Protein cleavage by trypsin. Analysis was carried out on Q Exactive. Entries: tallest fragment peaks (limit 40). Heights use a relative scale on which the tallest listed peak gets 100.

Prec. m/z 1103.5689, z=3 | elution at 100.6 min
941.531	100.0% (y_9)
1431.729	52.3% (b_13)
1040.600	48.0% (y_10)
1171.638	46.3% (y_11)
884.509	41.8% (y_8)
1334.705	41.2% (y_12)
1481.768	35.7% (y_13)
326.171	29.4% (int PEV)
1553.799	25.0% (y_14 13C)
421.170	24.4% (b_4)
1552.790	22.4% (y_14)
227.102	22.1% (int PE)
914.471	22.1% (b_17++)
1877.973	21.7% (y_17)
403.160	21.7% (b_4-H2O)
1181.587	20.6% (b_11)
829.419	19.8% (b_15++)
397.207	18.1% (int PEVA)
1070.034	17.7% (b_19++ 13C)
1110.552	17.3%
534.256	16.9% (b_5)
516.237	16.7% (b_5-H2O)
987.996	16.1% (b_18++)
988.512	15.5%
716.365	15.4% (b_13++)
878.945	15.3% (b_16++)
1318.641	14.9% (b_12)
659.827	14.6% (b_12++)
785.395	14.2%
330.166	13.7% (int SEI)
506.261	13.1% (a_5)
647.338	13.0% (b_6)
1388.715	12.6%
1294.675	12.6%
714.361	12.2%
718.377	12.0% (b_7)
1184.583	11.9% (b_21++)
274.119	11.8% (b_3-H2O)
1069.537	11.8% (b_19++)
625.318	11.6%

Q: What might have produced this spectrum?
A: {"GFSEILAGKYDHLPEVAFYMVGPIEEVVAK": 0.99}

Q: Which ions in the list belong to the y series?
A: y8, y9, y10, y11, y12, y13, y14 and y17.

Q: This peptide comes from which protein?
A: ATP synthase subunit beta (LOC103512041, A0A3Q0J398), residues 259 to 288.

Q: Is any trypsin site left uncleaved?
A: The chain stayed uncut after K9, which makes 1.

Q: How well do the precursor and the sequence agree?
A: Compared with the calculated m/z (1103.5686), the error amounts to +0.3 ppm.